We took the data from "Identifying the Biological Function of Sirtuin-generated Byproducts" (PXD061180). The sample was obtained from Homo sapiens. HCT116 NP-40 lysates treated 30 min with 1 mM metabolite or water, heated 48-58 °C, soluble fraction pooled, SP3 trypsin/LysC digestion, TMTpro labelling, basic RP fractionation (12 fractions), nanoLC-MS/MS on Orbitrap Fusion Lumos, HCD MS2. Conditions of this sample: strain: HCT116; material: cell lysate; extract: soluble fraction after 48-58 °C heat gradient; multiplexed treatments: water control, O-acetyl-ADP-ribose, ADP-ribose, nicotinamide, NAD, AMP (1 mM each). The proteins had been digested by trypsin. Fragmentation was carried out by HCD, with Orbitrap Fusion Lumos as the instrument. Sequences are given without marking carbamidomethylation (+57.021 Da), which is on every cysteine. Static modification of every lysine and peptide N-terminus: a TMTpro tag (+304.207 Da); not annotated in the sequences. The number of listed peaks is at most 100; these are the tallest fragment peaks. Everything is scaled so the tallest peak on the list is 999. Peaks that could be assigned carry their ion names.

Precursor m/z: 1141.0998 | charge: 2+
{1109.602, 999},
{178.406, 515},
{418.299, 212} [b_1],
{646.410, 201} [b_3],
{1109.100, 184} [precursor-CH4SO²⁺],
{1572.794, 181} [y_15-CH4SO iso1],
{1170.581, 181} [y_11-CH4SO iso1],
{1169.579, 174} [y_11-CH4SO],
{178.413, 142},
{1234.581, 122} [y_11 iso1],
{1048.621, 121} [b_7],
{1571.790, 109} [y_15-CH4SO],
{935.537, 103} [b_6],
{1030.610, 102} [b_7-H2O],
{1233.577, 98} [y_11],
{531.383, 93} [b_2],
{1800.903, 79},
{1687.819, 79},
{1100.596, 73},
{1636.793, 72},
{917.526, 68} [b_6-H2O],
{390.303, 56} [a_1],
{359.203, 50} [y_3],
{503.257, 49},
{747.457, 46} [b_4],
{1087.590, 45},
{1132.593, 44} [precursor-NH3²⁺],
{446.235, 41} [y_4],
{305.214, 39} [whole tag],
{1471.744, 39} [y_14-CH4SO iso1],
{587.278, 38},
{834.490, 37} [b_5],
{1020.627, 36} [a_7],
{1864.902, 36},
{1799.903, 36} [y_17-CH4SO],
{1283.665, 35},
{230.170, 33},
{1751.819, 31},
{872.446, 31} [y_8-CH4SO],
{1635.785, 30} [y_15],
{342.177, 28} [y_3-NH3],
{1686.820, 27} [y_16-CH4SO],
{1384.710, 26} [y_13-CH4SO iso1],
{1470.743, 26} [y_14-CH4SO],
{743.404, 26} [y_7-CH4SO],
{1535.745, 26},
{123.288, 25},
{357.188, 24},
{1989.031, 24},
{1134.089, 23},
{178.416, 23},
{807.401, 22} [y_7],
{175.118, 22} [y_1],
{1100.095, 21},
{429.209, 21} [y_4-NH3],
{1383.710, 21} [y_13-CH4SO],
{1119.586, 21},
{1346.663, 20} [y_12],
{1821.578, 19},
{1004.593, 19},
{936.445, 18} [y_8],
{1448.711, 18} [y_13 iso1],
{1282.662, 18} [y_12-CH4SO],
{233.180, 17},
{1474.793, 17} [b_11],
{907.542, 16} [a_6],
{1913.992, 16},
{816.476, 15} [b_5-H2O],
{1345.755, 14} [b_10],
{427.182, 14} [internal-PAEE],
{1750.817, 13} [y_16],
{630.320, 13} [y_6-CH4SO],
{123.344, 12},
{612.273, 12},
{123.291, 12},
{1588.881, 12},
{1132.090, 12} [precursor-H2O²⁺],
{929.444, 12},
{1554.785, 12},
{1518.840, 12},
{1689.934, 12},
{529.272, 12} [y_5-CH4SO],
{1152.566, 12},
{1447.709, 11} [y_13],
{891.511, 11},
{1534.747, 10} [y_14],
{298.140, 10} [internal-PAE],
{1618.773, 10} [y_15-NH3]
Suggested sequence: LLDTSTIPAEELTM[Oxidation]SPSR
Probability: 0.99
Competing matches: nothing close
Mods: oxidation on M14; Theoretical neutral mass: 2280.1844 Da; Precursor mass error: +0.3 ppm; Backbone bonds with an ion: 12 of 17; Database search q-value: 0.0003; Order not fixed by the main ion series: P8-E10, L12-M14, P16-S17